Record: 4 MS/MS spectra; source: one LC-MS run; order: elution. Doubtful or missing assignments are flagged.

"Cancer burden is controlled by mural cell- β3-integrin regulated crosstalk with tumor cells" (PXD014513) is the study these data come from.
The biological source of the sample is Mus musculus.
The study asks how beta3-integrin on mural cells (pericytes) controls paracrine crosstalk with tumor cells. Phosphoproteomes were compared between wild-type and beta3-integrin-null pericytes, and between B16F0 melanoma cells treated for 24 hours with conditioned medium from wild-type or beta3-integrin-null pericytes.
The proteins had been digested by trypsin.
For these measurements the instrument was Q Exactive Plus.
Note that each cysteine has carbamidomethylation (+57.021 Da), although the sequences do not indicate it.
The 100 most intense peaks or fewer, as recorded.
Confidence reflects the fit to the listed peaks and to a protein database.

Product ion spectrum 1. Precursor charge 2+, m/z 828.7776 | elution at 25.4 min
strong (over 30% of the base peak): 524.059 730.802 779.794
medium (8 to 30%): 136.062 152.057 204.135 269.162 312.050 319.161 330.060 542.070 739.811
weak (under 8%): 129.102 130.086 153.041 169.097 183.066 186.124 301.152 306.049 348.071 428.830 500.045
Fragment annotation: 779.794 (p-H3PO4 2+), 319.161 (y3), 204.135 (y2), 269.162 (b3-H3PO4), 186.124 (b2), 129.102 (y1-H2O), 301.152 (y3-H2O), 169.097 (b2-NH3), 130.086 (y1-NH3)
Peptide candidates:
- KGT(+79.97)GDCS(+79.97)DEEVDGK (prob. 90%)
Mods: phosphorylation on T3 and phosphorylation on S7
Molecular formula: C57H95N17O34P2S

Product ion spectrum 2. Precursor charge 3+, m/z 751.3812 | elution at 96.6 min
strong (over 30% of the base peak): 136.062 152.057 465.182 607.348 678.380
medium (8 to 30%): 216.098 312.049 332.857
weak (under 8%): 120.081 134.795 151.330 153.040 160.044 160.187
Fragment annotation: 678.380 (y6), 607.348 (y5), 216.098 (b2), 120.081 (Imm-F)
Peptide candidates:
- SQDAEVGDGTTSVTLLAAEFLK (prob. 60%)

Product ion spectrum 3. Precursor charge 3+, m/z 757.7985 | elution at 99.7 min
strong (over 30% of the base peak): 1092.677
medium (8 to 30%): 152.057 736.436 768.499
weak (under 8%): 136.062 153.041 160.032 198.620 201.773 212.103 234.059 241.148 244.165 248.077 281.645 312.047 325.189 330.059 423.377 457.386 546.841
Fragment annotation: 1092.677 (y10), 768.499 (y7), 546.841 (y10 2+), 244.165 (y2), 212.103 (int(PN)), 325.189 (int(LPN))
Peptide candidates:
- LLGGVTIAQGGVLPNIQAVLLPK (prob. 60%)

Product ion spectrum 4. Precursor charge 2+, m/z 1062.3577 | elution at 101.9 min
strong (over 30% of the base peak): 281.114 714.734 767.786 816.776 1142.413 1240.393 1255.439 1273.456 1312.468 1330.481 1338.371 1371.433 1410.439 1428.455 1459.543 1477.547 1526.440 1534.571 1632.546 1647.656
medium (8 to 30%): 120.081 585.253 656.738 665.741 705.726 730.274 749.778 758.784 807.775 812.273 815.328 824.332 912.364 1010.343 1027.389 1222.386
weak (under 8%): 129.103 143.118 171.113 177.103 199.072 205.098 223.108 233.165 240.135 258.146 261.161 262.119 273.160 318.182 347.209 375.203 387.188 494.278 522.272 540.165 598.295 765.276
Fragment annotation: 1428.455 (b12-H3PO4), 1632.546 (b14-H3PO4), 1240.393 (b10-H3PO4), 1371.433 (b11-H3PO4), 1526.440 (b12), 1338.371 (b10), 816.776 (b14-H3PO4 2+), 281.114 (y2), 714.734 (b12-H3PO4 2+), 812.273 (b6), 1010.343 (b8-H3PO4), 120.081 (Imm-F), 585.253 (b5-H3PO4), 318.182 (int(FGL)), 262.119 (int(GFG)), 233.165 (int(LF-CO)), 375.203 (int(GFGL)), 598.295 (y5), 387.188 (b3), 205.098 (int(GF)), 261.161 (int(LF)), 177.103 (int(GF-CO)), 143.118 (int(GL-CO)), 171.113 (int(GL)), 240.135 (b2-H2O), 258.146 (b2)
Peptide candidates:
- KEES(+79.97)EES(+79.97)EDDMGFGLFD (prob. 99%)
Mods: phosphorylation on S4 and phosphorylation on S7
Molecular formula: C82H120N18O42P2S